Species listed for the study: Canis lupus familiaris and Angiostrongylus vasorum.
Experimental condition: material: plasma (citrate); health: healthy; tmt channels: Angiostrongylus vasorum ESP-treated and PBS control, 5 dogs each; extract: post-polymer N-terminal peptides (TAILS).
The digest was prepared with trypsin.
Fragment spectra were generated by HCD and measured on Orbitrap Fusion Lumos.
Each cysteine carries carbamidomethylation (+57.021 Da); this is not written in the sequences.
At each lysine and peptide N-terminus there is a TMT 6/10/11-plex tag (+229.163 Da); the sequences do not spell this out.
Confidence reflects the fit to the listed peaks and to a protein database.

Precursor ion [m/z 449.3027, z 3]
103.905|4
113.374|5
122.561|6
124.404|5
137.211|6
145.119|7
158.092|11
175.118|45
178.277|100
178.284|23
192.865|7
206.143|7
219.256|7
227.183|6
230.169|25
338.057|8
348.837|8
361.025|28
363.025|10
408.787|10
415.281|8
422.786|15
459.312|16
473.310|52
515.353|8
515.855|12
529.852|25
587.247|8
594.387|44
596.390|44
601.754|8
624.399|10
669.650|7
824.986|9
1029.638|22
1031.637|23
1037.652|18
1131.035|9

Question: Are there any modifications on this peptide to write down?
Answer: Nope.

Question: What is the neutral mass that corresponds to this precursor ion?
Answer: Subtract 1.00728 from the m/z and multiply the result by 3: 1344.886 Da.

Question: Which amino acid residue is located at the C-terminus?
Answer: Residue: arginine (R).

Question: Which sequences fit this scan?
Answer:
#1 SGKLTILR (prob. 99%)

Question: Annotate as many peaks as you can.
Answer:
y1	175.118
y7++	515.353
b4++	422.786
b5++	473.310
b6++	529.852
y1-NH3	158.092
intact tag	230.169

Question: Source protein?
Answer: Ficolin 2 (FCN2, A0A8C0PRX5, Canis lupus), residues 40 to 47.